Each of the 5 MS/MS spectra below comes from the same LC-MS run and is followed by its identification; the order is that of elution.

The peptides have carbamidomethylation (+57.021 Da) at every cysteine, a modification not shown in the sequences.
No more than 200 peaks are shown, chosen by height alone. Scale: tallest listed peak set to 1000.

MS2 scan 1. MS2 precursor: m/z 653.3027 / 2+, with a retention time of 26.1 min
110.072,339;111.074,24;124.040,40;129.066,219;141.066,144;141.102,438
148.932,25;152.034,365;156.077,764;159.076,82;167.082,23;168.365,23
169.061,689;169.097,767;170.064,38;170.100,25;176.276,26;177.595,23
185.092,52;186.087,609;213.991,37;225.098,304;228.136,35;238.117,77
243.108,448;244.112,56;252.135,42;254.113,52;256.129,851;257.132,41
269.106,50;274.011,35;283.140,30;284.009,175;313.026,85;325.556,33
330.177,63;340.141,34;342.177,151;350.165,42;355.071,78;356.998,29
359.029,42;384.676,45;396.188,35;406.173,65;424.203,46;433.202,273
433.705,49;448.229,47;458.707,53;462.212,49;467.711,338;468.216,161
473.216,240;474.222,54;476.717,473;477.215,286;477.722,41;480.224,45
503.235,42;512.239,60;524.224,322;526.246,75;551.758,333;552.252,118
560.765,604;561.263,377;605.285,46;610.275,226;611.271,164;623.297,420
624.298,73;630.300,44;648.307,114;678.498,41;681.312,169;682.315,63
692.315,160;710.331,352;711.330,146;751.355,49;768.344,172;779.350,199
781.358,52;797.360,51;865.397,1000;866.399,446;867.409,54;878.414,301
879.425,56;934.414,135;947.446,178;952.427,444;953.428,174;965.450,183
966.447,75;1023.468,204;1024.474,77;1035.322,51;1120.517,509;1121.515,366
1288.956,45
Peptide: GQPASPSAHMVSH
Conf.: 99%
Error: -1.8 ppm; Precursor neutral mass: 1304.591 Da
Explained peaks:
y8	865.397
PAS internal	256.129
PA internal	169.097
y1	156.077
b2-NH3	169.061
b2	186.087
y11++	560.765
y11	1120.517
y9++	476.717
y2	243.108
y8 iso1	866.399
y9	952.427
PA-CO internal	141.102
PSAHMV internal	623.297
y11++ iso1	561.263
y11 iso1	1121.515
imm(H)	110.072
y9-H2O++	467.711
y11-H2O++	551.758
PSAHM internal	524.224
y2-H2O	225.098
y9++ iso1	477.215
y8++	433.202
y4	473.216
y5	610.275
y10	1023.468
y9 iso1	953.428
y7	768.344
y6	681.312
y9-H2O++ iso1	468.216
y3	342.177
AS-H2O internal	141.066
y9-H2O	934.414
AS internal	159.076
PAS-H2O internal	238.117
y10 iso1	1024.474
PSAHMV internal iso1	624.298
y6 iso1	682.315
y10++	512.239
y2 iso1	244.112
y8 iso2	867.409
y4 iso1	474.222
SP internal	185.092
HM internal	269.106
y8++ iso1	433.705
y7++	384.676
y10-H2O++	503.235
PAS internal iso1	257.132
b2-NH3 iso1	170.064
AHM internal	340.141
b3	283.140
PA internal iso1	170.100
imm(H) iso1	111.074
SP-H2O internal	167.082

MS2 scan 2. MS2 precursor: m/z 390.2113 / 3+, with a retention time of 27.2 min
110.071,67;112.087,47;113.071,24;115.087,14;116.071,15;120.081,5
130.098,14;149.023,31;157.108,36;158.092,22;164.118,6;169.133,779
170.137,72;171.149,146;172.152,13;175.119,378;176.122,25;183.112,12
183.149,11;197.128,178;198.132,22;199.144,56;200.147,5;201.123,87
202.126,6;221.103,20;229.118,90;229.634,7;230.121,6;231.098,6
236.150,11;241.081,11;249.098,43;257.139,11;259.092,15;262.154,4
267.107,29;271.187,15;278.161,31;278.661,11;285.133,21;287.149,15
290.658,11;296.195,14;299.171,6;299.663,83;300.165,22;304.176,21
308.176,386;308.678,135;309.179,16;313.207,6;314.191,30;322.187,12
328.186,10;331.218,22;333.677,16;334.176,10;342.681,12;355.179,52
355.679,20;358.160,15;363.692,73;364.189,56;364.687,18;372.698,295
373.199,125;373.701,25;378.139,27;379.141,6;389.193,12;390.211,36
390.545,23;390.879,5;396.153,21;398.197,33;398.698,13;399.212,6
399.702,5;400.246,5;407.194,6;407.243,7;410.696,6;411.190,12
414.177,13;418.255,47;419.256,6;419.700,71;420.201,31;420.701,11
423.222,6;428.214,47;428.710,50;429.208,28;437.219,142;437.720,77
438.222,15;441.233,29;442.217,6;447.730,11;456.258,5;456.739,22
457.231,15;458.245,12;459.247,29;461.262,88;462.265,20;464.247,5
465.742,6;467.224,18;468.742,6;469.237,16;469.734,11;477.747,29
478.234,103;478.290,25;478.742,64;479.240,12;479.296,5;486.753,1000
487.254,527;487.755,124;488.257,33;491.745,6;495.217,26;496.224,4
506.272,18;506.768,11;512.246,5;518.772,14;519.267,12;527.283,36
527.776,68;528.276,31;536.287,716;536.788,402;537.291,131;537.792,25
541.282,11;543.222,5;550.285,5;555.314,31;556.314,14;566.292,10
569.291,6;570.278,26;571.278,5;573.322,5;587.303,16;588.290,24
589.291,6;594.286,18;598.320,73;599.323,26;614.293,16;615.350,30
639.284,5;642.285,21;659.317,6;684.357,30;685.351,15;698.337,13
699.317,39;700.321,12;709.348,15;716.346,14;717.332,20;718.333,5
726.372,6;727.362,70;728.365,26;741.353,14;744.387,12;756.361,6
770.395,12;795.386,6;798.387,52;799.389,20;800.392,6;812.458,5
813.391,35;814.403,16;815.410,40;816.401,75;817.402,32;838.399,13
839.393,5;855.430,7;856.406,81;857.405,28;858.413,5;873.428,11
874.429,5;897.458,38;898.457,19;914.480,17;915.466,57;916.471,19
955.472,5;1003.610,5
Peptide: PVVEEHFRR
Conf.: 99%
Error: -2.4 ppm; Precursor neutral mass: 1167.612 Da
Explained peaks:
y7++	486.753
a2	169.133
y8++	536.287
y7++ iso1	487.254
y8++ iso1	536.788
y4++	308.176
y1	175.119
y5++	372.698
b2	197.128
VV-CO internal	171.149
y6++	437.219
y4++ iso1	308.678
y8++ iso2	537.291
y5++ iso1	373.199
y7++ iso2	487.755
y7-NH3++	478.234
VE internal	229.118
y3-NH3	461.262
VE-CO internal	201.123
y4-NH3++	299.663
y6-NH3	856.406
y6++ iso1	437.720
y5-H2O++	363.692
y4-NH3	598.320
a2 iso1	170.137
y5-NH3	727.362
y8-NH3++	527.776
imm(H)	110.071
VV internal	199.144
y6-NH3++	428.710
imm(R-NH3)	112.087
y6-H2O++	428.214
EH-H2O internal	249.098
y8-H2O++	527.283
precursor+++	390.211
y1-H2O	157.108
y7++ iso3	488.257
y8-NH3++ iso1	528.276
y2-NH3	314.191
y4	615.350
EH internal	267.107
HFR internal	441.233
y7-H2O++	477.747
y6-NH3++ iso1	429.208
y6-NH3 iso1	857.405
EEH-H2O internal	378.139
VEEH internal	495.217
y4-NH3 iso1	599.323
y5-NH3 iso1	728.365
EHFR internal	570.278
y1 iso1	176.122
y3	478.290
y8++ iso3	537.792
y5++ iso2	373.701
precursor+++ iso1	390.545
y2	331.218
y4-NH3++ iso1	300.165
y1-NH3	158.092
b2 iso1	198.132
FR internal	304.176
HF internal	285.133
EEH internal	396.153
y3-NH3 iso1	462.265
y4++ iso2	309.179
VVEE internal	457.231
y6++ iso2	438.222
EE internal	259.092
VEE internal	358.160
b3	296.195
EHF internal	414.177
VV-CO internal iso1	172.152
y5	744.387
EE-H2O internal	241.081
y6	873.428
HF-CO internal	257.139
VVE internal	328.186
EEH-H2O internal iso1	379.141
VE-CO internal iso1	202.126
y5-H2O	726.372
VE internal iso1	230.121
EE-CO internal	231.098
y2-H2O	313.207
y6 iso1	874.429
EHFR internal iso1	571.278
precursor+++ iso2	390.879
y7-NH3	955.472
imm(F)	120.081
EEHF internal	543.222
y3 iso1	479.296
y6-NH3 iso2	858.413
VV internal iso1	200.147
VEEH internal iso1	496.224

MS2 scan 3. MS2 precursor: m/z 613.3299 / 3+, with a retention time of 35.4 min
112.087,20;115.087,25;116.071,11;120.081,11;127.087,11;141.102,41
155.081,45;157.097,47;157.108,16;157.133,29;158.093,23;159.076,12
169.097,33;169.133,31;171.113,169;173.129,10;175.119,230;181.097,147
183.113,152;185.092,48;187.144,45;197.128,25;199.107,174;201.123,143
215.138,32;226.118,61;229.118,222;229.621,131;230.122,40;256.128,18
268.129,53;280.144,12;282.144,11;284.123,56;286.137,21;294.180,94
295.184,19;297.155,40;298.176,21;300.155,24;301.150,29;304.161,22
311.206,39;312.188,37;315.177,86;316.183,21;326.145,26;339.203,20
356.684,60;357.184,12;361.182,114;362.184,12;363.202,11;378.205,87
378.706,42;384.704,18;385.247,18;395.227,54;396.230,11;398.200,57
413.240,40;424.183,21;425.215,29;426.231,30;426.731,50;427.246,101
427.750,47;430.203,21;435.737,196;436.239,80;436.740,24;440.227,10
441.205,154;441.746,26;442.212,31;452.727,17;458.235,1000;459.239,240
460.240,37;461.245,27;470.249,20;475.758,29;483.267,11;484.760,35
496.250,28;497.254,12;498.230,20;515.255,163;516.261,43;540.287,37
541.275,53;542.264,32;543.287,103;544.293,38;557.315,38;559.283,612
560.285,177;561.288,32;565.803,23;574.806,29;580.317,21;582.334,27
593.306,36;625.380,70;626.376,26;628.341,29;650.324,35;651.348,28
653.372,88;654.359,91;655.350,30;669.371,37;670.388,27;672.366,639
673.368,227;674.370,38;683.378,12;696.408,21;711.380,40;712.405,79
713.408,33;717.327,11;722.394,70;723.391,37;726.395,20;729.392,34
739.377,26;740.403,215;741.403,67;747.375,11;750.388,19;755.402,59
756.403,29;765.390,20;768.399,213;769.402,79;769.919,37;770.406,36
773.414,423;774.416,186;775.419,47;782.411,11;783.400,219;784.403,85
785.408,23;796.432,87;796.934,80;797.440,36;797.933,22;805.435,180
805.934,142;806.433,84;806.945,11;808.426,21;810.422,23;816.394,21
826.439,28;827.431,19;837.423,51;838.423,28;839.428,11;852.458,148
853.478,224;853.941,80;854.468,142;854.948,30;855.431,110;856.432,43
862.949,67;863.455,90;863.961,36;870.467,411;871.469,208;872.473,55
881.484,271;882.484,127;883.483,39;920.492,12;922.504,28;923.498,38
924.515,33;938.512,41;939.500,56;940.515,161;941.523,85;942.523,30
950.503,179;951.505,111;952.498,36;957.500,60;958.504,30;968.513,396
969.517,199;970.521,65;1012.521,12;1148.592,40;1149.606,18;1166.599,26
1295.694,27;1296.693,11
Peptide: LDASRPAGLSPTLTPGER
Conf.: 99%
Error: -0.8 ppm; Precursor neutral mass: 1836.968 Da
Explained peaks:
y4	458.235
y6	672.366
y5	559.283
y7	773.414
y8	870.467
b10	968.513
b9	881.484
y4 iso1	459.239
y1	175.119
y6 iso1	673.368
b2	229.118
a8	740.403
b8	768.399
y8 iso1	871.469
b10 iso1	969.517
y8++	435.737
y7 iso1	774.416
y16++	805.435
b10-H2O	950.503
y5 iso1	560.285
PT internal	199.107
GL internal	171.113
a10	940.515
y4-NH3	441.205
y8-H2O	852.458
y3++	181.097
a2	201.123
y16++ iso1	805.934
b9 iso1	882.484
y3	361.182
b10-H2O iso1	951.505
b5	543.287
y6-H2O	654.359
y17++ iso1	863.455
y16-H2O++	796.432
y7-H2O++	378.205
ASR internal	315.177
a10 iso1	941.523
y16++ iso2	806.433
y8++ iso1	436.239
y17-H2O++	853.941
y16-H2O++ iso1	796.934
b8 iso1	769.402
a8 iso1	741.403
y17++	862.949
b10 iso2	970.521
PAG internal	226.118
y9	957.500
y7-H2O	755.402
PGE internal	284.123
y8 iso2	872.473
SPT-H2O internal	268.129
y5-H2O	541.275
y8-H2O++	426.731
SP internal	185.092
y7 iso2	775.419
SP-CO internal	157.097
PG internal	155.081
TL-CO internal	187.144
y7-H2O++ iso1	378.706
PA-CO internal	141.102
PTLT internal	413.240
b7	711.380
b2 iso1	230.122
b9 iso2	883.483
y6 iso2	674.370
b5 iso1	544.293
y15++	769.919
y4 iso2	460.240
y16-H2O++ iso2	797.440
y17++ iso2	863.961
b8 iso2	770.406
b10++	484.760
PA internal	169.097
y5 iso2	561.288
TL internal	215.138
y4-NH3 iso1	442.212
y9 iso1	958.504
a10 iso2	942.523
PAGLS internal	426.231
y7-H2O iso1	756.403
b12-H2O++	574.806
b10-H2O++	475.758
y13	1295.694
TL-H2O internal	197.128
b3	300.155
y8++ iso2	436.740
y1-NH3	158.093
y2	304.161
DASR internal	430.203
LSP internal	298.176
ASR internal iso1	316.183
SPT internal	286.137
y14++	726.395
y9-H2O++	470.249
PAGL internal	339.203
imm(R-NH3)	112.087
b8-H2O	750.388
TPG internal	256.128
b8++	384.704
y1-H2O	157.108
y5++	280.144
AS internal	159.076
a7	683.378
y3 iso1	362.184
y13 iso1	1296.693
b3-H2O	282.144
PG-CO internal	127.087
y4-H2O	440.227

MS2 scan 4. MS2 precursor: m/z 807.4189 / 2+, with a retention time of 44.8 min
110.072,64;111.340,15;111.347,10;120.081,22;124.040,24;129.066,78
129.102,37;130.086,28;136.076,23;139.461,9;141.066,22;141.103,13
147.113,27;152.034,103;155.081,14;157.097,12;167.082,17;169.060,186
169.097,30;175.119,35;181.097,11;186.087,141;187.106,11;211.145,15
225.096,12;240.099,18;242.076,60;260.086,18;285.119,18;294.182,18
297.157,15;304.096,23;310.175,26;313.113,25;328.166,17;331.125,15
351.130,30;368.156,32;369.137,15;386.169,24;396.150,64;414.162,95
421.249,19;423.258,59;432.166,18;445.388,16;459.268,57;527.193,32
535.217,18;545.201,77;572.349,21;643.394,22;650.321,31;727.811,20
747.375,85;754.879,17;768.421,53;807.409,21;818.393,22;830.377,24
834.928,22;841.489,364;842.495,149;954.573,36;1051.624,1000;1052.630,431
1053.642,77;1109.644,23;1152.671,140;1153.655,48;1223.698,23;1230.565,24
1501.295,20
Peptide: MN[+0.9840]GSATPLPTALGLGGR
Conf.: 99%
Error: -0.6 ppm; Precursor neutral mass: 1612.823 Da
Explained peaks:
y11	1051.624
y11 iso1	1052.630
y9	841.489
y9 iso1	842.495
y12	1152.671
b6-H2O	545.201
y11 iso2	1053.642
N[+0.9840]GS-H2O internal	242.076
y5	459.268
y10	954.573
y1	175.119
b3	304.096
y7	643.394
y6	572.349
y9++	421.249
N[+0.9840]GS internal	260.086
N[+0.9840]GSA internal	331.125
PL internal	211.145

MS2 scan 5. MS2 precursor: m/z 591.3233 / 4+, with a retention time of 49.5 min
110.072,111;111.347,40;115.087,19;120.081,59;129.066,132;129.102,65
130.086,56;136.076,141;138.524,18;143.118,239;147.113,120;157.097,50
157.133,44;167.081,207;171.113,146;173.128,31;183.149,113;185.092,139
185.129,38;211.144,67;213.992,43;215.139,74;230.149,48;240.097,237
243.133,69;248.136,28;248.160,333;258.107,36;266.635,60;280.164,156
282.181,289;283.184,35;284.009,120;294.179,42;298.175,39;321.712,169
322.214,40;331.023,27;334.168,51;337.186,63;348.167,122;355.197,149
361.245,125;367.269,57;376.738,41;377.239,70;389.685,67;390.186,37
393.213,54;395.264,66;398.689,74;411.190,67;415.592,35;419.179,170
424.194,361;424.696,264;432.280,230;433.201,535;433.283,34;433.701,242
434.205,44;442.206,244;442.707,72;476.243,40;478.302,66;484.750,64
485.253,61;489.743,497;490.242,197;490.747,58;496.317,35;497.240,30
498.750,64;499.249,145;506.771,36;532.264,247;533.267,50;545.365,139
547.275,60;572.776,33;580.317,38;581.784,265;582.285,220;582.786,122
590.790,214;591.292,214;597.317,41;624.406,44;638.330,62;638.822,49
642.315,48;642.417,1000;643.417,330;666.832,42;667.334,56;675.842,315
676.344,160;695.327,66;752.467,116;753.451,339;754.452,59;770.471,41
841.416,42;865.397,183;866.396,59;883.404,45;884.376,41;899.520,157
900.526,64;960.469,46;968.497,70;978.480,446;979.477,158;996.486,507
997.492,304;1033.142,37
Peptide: HGSHLYTSLPSLGLEQPLALTK
Conf.: 99%
Error: -2.2 ppm; Precursor neutral mass: 2361.264 Da
Explained peaks:
y6	642.417
b8-H2O++	433.201
b9	996.486
b9-H2O++	489.743
b9-H2O	978.480
y7-NH3	753.451
y2	248.160
y6 iso1	643.417
b13++	675.842
b9 iso1	997.492
PLA internal	282.181
b11-H2O++	581.784
b5	532.264
b8++	442.206
b8-H2O++ iso1	433.701
LG-CO internal	143.118
EQ-H2O internal	240.097
y4	432.280
b11-H2O++ iso1	582.285
PS-H2O internal	167.081
b9-H2O++ iso1	490.242
b8-H2O	865.397
b4	419.179
y6++	321.712
b13++ iso1	676.344
b9-H2O iso1	979.477
y8	899.520
SLP-H2O internal	280.164
PSLG internal	355.197
LG internal	171.113
imm(Y)	136.076
y5	545.365
PS internal	185.092
y3	361.245
b11-H2O++ iso2	582.786
b6++	348.167
y1	147.113
y7-H2O	752.467
LP-CO internal	183.149
imm(H)	110.072
LT internal	215.139
b7++	398.689
b8++ iso1	442.707
a9	968.497
LE internal	243.133
b7-H2O++	389.685
LP internal	211.144
b6	695.327
PLAL internal	395.264
y1-H2O	129.102
b9++	498.750
y8 iso1	900.526
b12-H2O++	638.330
b5++	266.635
b10++	547.275
y7-NH3 iso1	754.452
b8-H2O iso1	866.396
b9-H2O++ iso2	490.747
y1-NH3	130.086
a6	667.334
b5 iso1	533.267
PS-CO internal	157.097
y2-H2O	230.149
b8	883.404
b8-H2O++ iso2	434.205
LA-CO internal	157.133
y6-H2O	624.406
b13-H2O++	666.832
y7	770.471
y7-H2O++	376.738
y6++ iso1	322.214
SLP internal	298.175
LA internal	185.129
b7-H2O++ iso1	390.186
EQ internal	258.107
PLA internal iso1	283.184
y4 iso1	433.283

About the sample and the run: Sample species: Homo sapiens. Fragmentation = HCD.